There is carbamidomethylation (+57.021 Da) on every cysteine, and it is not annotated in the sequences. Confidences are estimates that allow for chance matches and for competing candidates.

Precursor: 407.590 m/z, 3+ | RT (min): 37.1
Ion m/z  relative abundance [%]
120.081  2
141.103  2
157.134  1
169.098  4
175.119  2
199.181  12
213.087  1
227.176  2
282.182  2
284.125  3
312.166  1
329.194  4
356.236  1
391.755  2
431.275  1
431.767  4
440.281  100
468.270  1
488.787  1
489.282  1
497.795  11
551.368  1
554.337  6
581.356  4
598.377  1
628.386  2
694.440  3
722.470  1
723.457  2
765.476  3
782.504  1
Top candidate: IIDPAILRPGR
Probability correct: 0.65
Competing matches: ILDPALLRPGR (0.25); LLDPALLRPGR (0.05)
The sequence fits with Ile and with Leu.
Neutral mass: 1219.748 Da
Assignments, assuming the first: 440.28 -> y8++, 199.18 -> a2, 497.80 -> y9++, 554.34 -> y10++, 329.19 -> y3, 169.10 -> int PA, 581.36 -> y5-NH3, 431.77 -> y8-NH3++, 694.44 -> y6-NH3, 765.48 -> y7-NH3, 284.13 -> int DPA, 175.12 -> y1, 141.10 -> int PA-CO, 391.76 -> y7++, 227.18 -> b2, 282.18 -> int PAI, 489.28 -> y9-NH3++, 356.24 -> y6++, 213.09 -> int DP, 598.38 -> y5, 551.37 -> int PAILR, 312.17 -> y3-NH3, 468.27 -> y4-NH3, 488.79 -> y9-H2O++, 782.50 -> y7

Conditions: Material from Homo sapiens was analysed. Fragmentation method: HCD.